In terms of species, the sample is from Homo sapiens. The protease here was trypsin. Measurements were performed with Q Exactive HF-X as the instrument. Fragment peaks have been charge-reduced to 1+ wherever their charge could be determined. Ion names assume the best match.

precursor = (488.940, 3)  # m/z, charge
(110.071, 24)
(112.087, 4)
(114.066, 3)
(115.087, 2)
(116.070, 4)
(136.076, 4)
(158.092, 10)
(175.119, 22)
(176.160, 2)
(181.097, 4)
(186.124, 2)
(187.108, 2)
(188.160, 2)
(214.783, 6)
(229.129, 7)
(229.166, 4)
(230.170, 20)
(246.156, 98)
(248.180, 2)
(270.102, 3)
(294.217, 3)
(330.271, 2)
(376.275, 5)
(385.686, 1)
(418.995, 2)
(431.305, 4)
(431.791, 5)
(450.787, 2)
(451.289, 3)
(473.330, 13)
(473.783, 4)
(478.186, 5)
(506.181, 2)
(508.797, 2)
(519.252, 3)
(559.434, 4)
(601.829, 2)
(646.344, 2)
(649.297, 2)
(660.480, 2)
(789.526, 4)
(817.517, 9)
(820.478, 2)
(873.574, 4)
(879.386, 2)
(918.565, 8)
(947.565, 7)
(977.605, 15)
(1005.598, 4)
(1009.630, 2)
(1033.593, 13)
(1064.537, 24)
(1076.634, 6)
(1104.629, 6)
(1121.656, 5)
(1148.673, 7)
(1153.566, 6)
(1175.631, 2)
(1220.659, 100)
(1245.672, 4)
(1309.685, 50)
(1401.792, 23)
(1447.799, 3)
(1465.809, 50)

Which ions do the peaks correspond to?
175.119: y1 +R | 246.156: y2 +A | 181.097: y3^2+ +D | 519.252: y5 +SA | 294.217: b1^2+ +(+229.16)-K(+229.16) | 817.517: b3 +TE | 473.783: b4^2+ +E | 1033.593: b5 +S | 1104.629: b6 +A | 158.092: y1-NH3 | 229.129: y2-NH3 | 559.434: a1 | 660.480: a2 | 789.526: a3 | 1005.598: a5 | 1076.634: a6 | 112.087: Imm-R-NH3 | 230.170: cleaved tag

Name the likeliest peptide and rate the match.
1) (+229.16)-K(+229.16)TEESADAR 0.99

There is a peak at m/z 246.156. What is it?
m/z 246.156 is assigned as y2, that is, the last 2 residues (AR), charge 1+.